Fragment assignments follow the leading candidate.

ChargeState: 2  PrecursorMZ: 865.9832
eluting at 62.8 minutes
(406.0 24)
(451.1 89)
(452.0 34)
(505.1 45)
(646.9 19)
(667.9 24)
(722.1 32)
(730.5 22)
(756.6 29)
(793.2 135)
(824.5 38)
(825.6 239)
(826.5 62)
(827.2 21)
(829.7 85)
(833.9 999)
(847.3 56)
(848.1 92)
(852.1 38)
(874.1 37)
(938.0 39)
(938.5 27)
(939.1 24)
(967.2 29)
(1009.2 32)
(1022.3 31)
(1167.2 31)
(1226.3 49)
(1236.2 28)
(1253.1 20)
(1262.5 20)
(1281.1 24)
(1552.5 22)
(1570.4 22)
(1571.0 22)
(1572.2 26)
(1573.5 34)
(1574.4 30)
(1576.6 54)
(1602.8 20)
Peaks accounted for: y5 (793.2); y1 (451.1); y10 (1226.3); b2 (505.1); b7 (938.0); y1 13C (452.0); y4 (722.1); b8 (1009.2); y8 (1022.3); b10 (1167.2); b1 (406.0); b11-H2O (1262.5)
Assignment: [TMTpro]-TVGM[Oxidation]GGDAGTIK[TMTpro]
Certainty: 0.90
Calculated mass: 1729.9530 Da
Matched intensity: 21%
Cleavages seen: 7 of 11
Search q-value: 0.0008
Residues whose order the peaks leave open: G3-M4, G5-D7, G9-T10

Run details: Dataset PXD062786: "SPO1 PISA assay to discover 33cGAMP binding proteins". Organism: Bacillus phage SPO1. Conditions of this sample: material: phage-infected cell lysate; extract: soluble protein after heat treatment (PISA); multiplexed conditions: buffer control, 3′3′-cGAMP 200 µM, 3′3′-cGG 200 µM; heat gradient 48–58 °C. The proteins had been digested by trypsin. Fragmentation was carried out by CID, with Orbitrap Eclipse as the instrument. Expect fragment mass errors of up to 0.5 m/z.